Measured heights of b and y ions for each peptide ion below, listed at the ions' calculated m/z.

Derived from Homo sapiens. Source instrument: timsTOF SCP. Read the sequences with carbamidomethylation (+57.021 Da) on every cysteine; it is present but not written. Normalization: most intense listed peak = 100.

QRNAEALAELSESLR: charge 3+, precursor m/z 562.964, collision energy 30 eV
375.235	74	y3
504.278	31	y4
591.310	48	y5
670.327	24	b6
704.394	55	y6
783.411	60	b7
833.436	43	y7
854.448	100	b8
904.473	47	y8

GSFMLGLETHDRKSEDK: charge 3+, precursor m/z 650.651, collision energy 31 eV
292.129	24	b3
391.182	30	y3
423.170	24	b4
478.214	31	y4
507.752	68	y8²⁺
536.254	48	b5
537.258	39	b10²⁺
558.276	40	y9²⁺
606.309	38	y5
679.339	61	y11²⁺
707.850	69	y12²⁺
764.392	100	y13²⁺
829.912	56	y14²⁺
835.402	75	b8
903.446	34	y15²⁺
1115.544	21	y9
1188.535	27	b11

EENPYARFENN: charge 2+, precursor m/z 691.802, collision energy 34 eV
247.104	73	y2
259.092	58	b2
373.135	79	b3
376.146	95	y3
470.188	44	b4
523.215	100	y4
633.251	80	b5
679.316	69	y5
704.289	78	b6
750.353	76	y6
860.390	20	b7
913.416	52	y7
1007.458	41	b8
1010.469	75	y8
1124.512	38	y9
1136.501	34	b9
1250.544	34	b10
1253.555	36	y10

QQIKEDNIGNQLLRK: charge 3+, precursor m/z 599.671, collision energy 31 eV
257.124	33	b2
303.214	35	y2
329.224	43	y5²⁺
414.756	78	y7²⁺
416.298	100	y3
428.712	58	b7²⁺
471.298	49	y8²⁺
485.254	38	b8²⁺
513.764	22	b9²⁺
528.320	48	y9²⁺
529.382	54	y4
570.786	37	b10²⁺
627.346	25	b5
650.354	93	y11²⁺
657.441	21	y5
714.402	34	y12²⁺
742.373	43	b6
770.944	39	y13²⁺
771.484	38	y6
825.950	66	b14²⁺
828.505	70	y7
834.973	41	y14²⁺
856.416	68	b7
1055.632	39	y9

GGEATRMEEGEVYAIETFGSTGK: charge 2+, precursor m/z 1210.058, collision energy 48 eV
572.279	70	b6
697.352	53	y7
826.394	44	y8
939.478	72	y9
1010.515	55	y10
1173.579	100	y11